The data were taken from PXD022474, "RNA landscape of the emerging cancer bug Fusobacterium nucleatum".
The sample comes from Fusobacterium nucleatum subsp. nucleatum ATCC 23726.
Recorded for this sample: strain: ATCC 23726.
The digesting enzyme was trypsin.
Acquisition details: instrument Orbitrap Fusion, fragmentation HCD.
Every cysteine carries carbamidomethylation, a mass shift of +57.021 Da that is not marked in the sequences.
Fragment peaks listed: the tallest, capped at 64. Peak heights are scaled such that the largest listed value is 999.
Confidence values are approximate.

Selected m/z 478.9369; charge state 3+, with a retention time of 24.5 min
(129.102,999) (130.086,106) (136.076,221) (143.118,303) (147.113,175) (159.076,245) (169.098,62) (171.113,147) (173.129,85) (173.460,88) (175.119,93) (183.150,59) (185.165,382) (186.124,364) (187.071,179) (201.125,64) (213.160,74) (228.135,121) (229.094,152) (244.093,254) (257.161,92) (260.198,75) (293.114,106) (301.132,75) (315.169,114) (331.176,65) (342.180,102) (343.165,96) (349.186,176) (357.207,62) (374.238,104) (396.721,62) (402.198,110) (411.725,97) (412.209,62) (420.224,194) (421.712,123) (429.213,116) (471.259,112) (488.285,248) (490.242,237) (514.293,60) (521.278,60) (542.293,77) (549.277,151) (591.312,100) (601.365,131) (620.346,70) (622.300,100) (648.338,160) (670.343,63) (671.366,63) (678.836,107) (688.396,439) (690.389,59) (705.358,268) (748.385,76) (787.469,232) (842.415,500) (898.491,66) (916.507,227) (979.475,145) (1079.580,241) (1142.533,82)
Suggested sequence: VAGKYEVSLNNIK (firm, 99%)
Mods: none
Elemental formula: C64H107N17O20
Calculated mass: 1433.7878 Da
Share of listed intensity explained: 50%
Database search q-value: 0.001
Species: Fusobacterium nucleatum
Observed mass: 1433.789 Da
Order taken from the database: V1-A2
Peaks accounted for: 129.102 y1-H2O | 130.086 y1-NH3 | 136.076 imm(Y) | 143.118 a2 | 147.113 y1 | 171.113 b2 | 228.135 b3 | 257.161 int AGK | 260.198 y2 | 315.169 int SLN | 342.180 int LNN | 349.186 int GKY | 357.207 y3-NH3 | 374.238 y3 | 420.224 int AGKY | 429.213 int SLNN | 471.259 y4-NH3 | 488.285 y4 | 601.365 y5 | 648.338 b6 | 671.366 y6-NH3 | 688.396 y6 | 787.469 y7 | 898.491 y8-H2O | 916.507 y8 | 1079.580 y9